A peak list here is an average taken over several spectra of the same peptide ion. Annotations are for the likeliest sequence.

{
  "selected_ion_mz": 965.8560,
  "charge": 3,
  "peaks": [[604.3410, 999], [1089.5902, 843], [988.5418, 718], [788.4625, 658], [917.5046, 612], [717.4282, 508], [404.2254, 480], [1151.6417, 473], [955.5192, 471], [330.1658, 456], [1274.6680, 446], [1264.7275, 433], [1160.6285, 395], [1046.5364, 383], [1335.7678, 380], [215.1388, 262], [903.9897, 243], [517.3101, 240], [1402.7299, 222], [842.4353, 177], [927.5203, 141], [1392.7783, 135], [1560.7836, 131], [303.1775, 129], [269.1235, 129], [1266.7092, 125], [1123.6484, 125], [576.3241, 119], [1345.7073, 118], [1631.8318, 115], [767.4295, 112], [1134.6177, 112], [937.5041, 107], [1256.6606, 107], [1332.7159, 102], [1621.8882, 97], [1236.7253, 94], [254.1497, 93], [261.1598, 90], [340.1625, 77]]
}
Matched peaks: 303.1775 (y2 +QR); 404.2254 (y3 +T); 517.3101 (y4 +L); 604.3410 (y5 +S); 717.4282 (y6 +I); 788.4625 (y7 +A); 917.5046 (y8 +E); 988.5418 (y9 +A); 1089.5902 (y10 +T); 1160.6285 (y11 +A); 1274.6680 (y12 +N); 1345.7073 (y13 +A); 1402.7299 (y14 +G); 1560.7836 (y16 +GT); 1631.8318 (y17 +A); 215.1388 (b2 +TL); 330.1658 (b3 +D); 842.4353 (b8); 955.5192 (b9 +I); 1151.6417 (b11 +PV); 576.3241 (b11^2+); 1264.7275 (b12 +I); 1335.7678 (b13 +A); 1392.7783 (b14 +G); 1621.8882 (b17 +TGA); 903.9897 (b19^2+ +NA); 1256.6606 (y12-H2O); 937.5041 (b9-H2O); 1134.6177 (b11-NH3); 927.5203 (a9); 1123.6484 (a11); 1236.7253 (a12)
Proposed peptide: TLDLADGRIPVIAGTGANATAEAISLTQR (secure)
Formula: C123H211N37O43; Calculated mass: 2894.5461 Da; Protein: 4-hydroxy-tetrahydrodipicolinate synthase (dapA, P0A6L2); Species: Escherichia coli; Order taken from the database: T1-L2, L4-R8, P10-V11, Q28-R29

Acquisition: Organism(s): Escherichia coli. Fragmentation mode: HCD.